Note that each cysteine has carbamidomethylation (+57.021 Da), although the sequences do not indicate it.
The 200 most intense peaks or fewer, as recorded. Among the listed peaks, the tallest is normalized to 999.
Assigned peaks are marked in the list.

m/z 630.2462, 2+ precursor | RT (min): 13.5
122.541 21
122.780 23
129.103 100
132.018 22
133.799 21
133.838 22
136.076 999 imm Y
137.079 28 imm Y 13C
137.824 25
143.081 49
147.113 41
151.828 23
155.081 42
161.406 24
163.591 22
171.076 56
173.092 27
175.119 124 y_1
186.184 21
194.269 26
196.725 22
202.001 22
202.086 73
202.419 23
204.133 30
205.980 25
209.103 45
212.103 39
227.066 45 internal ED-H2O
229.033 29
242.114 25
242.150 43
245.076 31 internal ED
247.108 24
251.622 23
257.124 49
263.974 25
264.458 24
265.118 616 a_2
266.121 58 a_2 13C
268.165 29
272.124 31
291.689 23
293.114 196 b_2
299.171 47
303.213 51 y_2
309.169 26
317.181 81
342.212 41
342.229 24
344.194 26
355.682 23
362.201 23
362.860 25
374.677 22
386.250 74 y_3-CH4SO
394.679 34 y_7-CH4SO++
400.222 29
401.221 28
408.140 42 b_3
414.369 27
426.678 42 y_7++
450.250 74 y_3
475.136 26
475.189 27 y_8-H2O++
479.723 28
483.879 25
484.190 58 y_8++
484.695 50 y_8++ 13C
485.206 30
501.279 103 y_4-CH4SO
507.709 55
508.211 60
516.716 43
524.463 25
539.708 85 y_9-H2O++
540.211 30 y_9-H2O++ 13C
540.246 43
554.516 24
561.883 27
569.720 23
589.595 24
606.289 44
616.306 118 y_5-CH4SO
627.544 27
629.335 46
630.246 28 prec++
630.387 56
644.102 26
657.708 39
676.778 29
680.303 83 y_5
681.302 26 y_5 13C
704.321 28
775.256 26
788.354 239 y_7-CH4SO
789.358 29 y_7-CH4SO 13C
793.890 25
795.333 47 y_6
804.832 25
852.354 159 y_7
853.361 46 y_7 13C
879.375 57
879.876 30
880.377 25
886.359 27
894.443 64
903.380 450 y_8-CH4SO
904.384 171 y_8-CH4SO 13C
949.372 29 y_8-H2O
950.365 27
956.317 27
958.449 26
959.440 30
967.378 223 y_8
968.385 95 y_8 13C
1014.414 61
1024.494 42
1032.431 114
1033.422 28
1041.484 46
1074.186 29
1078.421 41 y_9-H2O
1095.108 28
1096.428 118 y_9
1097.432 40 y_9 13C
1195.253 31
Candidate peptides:
* YEDGDDDM(+15.99)KR | 99%
Precursor mass error: +0.5 ppm
Intensity explained: 60%
Backbone bonds with an ion: 8 of 9
Taxon: Homo sapiens
Residues whose order the peaks leave open: none

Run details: Sampled organism(s): Homo sapiens. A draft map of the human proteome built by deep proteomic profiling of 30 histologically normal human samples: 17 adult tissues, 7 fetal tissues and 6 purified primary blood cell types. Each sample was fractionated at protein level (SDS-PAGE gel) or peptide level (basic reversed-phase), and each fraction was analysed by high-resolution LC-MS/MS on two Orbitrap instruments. Conditions of this sample: clinical group: histologically normal; time: fetal; material: ovary; extract: basic reversed-phase peptide fractionation; method: basic reversed-phase fractionation, LTQ Orbitrap Elite; fraction: 09. Fragment ions were generated by HCD.